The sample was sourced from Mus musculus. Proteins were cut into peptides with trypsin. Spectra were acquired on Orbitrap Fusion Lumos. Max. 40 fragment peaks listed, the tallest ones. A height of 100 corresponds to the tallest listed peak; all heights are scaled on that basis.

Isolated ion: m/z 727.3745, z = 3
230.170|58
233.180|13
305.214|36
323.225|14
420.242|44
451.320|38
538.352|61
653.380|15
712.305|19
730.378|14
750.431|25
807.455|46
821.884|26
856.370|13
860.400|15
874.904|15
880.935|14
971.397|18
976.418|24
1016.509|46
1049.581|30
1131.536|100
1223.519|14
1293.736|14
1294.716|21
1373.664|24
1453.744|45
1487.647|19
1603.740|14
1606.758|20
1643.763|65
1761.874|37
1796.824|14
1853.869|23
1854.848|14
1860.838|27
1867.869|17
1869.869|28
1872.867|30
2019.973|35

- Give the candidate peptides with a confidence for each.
  (tmtpro)-DGGGRGPDDLEGPDSK(tmtpro)
Confidence: very high, 99%

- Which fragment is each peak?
  451.320	y1 +K(tmtpro)
538.352	y2 +S
653.380	y3 +D
750.431	y4 +P
807.455	y5 +G
1049.581	y7 +LE
880.935	y15++
420.242	b1 +(tmtpro)-D
1016.509	b8
1131.536	b9 +D
1373.664	b11 +LE
821.884	b14++ +GPD
730.378	b5-NH3
305.214	intact tag

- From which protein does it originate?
  Protein PRRC2A (Prrc2a, Q7TSC1), residues 209 to 224.